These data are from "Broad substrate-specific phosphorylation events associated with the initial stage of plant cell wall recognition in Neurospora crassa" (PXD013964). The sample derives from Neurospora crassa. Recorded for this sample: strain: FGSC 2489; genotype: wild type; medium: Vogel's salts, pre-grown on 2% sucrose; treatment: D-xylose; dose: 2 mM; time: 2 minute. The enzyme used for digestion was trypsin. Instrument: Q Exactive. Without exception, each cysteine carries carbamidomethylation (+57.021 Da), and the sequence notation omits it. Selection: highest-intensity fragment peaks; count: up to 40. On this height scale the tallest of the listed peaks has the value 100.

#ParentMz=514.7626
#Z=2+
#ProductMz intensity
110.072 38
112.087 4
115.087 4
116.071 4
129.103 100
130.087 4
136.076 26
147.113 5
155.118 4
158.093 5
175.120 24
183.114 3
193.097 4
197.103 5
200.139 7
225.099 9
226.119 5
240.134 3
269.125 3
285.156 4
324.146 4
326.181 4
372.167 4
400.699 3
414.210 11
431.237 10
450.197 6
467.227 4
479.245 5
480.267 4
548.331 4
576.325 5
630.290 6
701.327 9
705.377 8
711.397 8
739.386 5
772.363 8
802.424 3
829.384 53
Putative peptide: AKGAAYYER
Assignment confidence: 0.99
Close rivals: none
Molecular formula: C46H69N13O14
Monoisotopic mass: 1027.5087 Da
Bonds covered: 7 of 8
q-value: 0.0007
Residues whose order the peaks leave open: Y7-E8
Labelled peaks: y7 = 829.384; imm(Y) = 136.076; y1 = 175.120; y5 = 701.327; y6 = 772.363; b2 = 200.139; y3-NH3 = 450.197; y4 = 630.290; y1-NH3 = 158.093; y8^2 = 479.245; imm(R-NH3) = 112.087; y3 = 467.227; b2-NH3 = 183.114; b3-NH3 = 240.134